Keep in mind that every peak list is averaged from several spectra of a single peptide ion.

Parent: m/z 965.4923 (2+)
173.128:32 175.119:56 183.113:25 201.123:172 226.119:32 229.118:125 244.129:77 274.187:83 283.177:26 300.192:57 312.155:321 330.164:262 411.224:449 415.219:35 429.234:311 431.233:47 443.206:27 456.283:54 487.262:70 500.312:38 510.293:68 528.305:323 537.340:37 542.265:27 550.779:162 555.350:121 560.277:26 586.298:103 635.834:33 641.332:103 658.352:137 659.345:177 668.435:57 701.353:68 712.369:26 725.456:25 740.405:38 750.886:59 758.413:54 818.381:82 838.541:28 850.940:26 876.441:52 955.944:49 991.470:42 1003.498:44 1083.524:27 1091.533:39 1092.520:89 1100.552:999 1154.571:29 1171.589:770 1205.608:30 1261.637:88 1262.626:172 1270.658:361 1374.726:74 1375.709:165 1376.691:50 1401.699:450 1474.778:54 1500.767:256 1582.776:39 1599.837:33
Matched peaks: y1 +R = 175.119 | y2 +V = 274.187 | y6 = 658.352 | y7 +C(cam) = 818.381 | b2 +DI = 229.118 | b3 +T = 330.164 | b4 +V = 429.234 | b5 +V = 528.305 | b6 +M = 659.345 | b7 +V = 758.413 | y9-H2O = 1083.524 | y9-H2O++ = 542.265 | y10-H2O = 1154.571 | b3-H2O = 312.155 | b4-H2O = 411.224 | b5-H2O = 510.293 | b6-H2O = 641.332 | b7-H2O = 740.405 | a2 = 201.123 | a5 = 500.312 | TVV internal = 300.192 | TVVM internal = 431.233
Proposed peptide: DITVVMVAPK(cm)C(cam)PGTEVR
Confidence: 0.99
Theoretical neutral mass: 1928.9700 Da
Bond coverage: 10 of 16

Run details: The sample comes from Escherichia coli. Fragmentation: HCD.